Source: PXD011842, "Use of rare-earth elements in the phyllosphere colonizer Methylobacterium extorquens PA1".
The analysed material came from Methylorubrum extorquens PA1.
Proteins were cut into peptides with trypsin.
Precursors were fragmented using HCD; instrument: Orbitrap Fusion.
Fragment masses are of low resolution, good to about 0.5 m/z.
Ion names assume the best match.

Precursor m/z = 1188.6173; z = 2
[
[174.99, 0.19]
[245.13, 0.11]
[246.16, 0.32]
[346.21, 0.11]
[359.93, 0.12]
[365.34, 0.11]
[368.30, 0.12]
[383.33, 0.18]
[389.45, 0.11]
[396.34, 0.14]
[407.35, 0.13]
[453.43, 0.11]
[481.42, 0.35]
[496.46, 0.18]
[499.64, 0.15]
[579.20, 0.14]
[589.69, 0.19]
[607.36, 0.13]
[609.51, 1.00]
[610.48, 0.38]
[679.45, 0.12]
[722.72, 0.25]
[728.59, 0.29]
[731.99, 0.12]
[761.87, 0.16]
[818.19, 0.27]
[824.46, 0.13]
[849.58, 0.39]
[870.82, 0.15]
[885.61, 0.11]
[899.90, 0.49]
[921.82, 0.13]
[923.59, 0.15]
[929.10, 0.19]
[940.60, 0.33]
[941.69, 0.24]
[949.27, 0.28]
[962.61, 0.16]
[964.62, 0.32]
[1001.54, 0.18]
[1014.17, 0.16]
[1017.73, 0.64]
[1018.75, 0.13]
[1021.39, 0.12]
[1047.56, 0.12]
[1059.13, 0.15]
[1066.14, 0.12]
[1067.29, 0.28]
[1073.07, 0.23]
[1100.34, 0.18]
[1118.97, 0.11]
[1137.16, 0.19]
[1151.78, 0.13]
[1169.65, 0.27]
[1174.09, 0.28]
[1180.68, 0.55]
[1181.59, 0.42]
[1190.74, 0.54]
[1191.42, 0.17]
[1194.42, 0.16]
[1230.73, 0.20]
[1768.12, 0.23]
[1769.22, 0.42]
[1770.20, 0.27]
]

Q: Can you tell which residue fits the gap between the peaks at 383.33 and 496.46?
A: Subtraction gives 113.13, which matches the residue mass of leucine or isoleucine (L/I) (113.08).

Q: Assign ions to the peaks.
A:
246.16 y2
365.34 y3-H2O
383.33 y3
453.43 a4
481.42 b4
496.46 y4
609.51 y5 or b5
722.72 y6
1768.12 y17

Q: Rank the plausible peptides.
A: {"IMVHQPSGGFQGQATDILIHAR": "99%"}

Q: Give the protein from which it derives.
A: ATP-dependent Clp protease proteolytic subunit (clpP, A9W5F5), residues 129 to 150.

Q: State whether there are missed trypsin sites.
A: None present.